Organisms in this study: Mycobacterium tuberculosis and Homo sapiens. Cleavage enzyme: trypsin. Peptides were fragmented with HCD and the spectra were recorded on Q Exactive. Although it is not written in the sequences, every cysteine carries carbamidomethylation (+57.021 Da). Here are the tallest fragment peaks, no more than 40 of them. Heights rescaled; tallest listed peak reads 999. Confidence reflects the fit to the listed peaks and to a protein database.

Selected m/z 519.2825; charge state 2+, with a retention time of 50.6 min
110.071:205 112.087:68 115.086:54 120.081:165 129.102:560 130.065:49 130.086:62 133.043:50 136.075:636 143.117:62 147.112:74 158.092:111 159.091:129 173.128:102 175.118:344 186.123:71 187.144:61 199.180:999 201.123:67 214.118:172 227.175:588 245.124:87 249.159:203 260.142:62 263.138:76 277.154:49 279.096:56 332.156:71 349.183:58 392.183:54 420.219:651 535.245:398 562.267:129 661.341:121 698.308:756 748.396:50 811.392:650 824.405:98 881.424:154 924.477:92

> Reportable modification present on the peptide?
None.

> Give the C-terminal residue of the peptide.
Arginine (R).

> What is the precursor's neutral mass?
Evaluating 2 × (m/z − 1.00728) gives 1036.550 Da.

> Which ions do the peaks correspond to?
175.118 y1, 349.183 y3, 420.219 y4, 535.245 y5, 698.308 y6, 811.392 y7, 924.477 y8, 227.175 b2, 158.092 y1-NH3, 245.124 y2-NH3, 332.156 y3-NH3, 199.180 a2, 249.159 int(IY-CO), 277.154 int(IY), 279.096 int(YD), 392.183 int(IYD), 112.087 R-NH3 immonium, 136.075 Y immonium

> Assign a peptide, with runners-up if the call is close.
LLIYDASSR (prob. 0.99)